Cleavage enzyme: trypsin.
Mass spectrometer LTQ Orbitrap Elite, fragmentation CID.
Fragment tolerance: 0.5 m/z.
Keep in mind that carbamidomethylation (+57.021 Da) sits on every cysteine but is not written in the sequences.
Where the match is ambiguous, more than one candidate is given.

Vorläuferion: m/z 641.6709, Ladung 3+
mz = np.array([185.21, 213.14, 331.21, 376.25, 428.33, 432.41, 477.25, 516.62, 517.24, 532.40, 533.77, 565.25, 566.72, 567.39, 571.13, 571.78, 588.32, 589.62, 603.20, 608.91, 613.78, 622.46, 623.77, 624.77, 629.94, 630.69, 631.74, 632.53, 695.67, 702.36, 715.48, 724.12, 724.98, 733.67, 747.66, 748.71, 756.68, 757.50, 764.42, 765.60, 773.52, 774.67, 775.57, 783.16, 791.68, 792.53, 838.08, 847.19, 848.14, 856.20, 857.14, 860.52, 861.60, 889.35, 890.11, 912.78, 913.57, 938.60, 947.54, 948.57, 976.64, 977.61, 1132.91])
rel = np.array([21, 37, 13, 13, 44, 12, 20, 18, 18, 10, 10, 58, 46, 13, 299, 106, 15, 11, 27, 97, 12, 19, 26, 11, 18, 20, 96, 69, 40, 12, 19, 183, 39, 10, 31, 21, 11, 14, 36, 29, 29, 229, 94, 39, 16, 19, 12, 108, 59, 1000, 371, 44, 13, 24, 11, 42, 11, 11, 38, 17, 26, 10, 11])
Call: VIYTGKEGKSSQGCPIAK, probability 0.99
Modified residues: only the fixed ones
Theoretical neutral mass: 1921.9931 Da
Precursor error: -1.2 ppm
Matched intensity: 62%
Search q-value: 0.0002
Protein: Methylcytosine dioxygenase TET2 (TET2, Q6N021)
Protein positions: 1180-1197
Protein's organism: Homo sapiens
Precursor neutral mass: 1921.991 Da
Peak labels:
ion	m/z
y16²⁺	856.20
y16³⁺	571.13
y15²⁺	774.67
y14²⁺	724.12
y16-H2O²⁺	847.19
y17³⁺	608.91
y12²⁺	631.74
y8	860.52
y4	428.33
y17²⁺	912.78
y13²⁺	695.67
y9	947.54
b2	213.14
b9	976.64
b17²⁺	889.35
a2	185.21
y9 13C	948.57
y8 13C	861.60
b9 13C	977.61